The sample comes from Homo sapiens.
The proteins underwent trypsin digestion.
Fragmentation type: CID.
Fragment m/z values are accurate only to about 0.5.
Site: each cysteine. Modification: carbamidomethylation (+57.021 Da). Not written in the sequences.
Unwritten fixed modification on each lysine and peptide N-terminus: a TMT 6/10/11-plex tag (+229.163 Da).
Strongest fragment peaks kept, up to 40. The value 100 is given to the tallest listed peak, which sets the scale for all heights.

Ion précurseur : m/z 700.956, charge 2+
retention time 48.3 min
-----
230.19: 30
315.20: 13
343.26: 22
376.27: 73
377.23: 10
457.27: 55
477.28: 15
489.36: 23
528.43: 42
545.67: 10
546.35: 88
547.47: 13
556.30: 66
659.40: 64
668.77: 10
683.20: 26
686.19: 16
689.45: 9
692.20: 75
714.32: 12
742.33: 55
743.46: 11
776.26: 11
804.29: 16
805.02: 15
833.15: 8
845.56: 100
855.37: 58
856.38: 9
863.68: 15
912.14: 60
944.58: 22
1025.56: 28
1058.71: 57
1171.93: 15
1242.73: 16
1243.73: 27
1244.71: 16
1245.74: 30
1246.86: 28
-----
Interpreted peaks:
376.27 → y1 +K
489.36 → y2 +I
546.35 → y3 +G
659.40 → y4 +L
845.56 → y5 +W
944.58 → y6 +V
1058.71 → y7 +N
343.26 → b1 +L
457.27 → b2 +N
556.30 → b3 +V
742.33 → b4 +W
855.37 → b5 +L
1025.56 → b7 +GI
315.20 → a1
528.43 → a3
692.20 → precursor-18(2+)
377.23 → y1 M+1
547.47 → y3 M+1
743.46 → b4 M+1
856.38 → b5 M+1
Call: LNVWLGIK
Match confidence: 0.99
Could also be: n/a
Formula: C62[13C]8H115N13[15N]2O14; Monoisotopic mass: 1399.8957 Da; Matched intensity: 70%; Bonds covered: 7 of 7; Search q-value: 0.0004; Protein: Phosphatidylinositol 3-kinase regulatory subunit gamma (PIK3R3, Q92569); Position in protein: 326-333; Species: Homo sapiens; Stretches of unproven order: none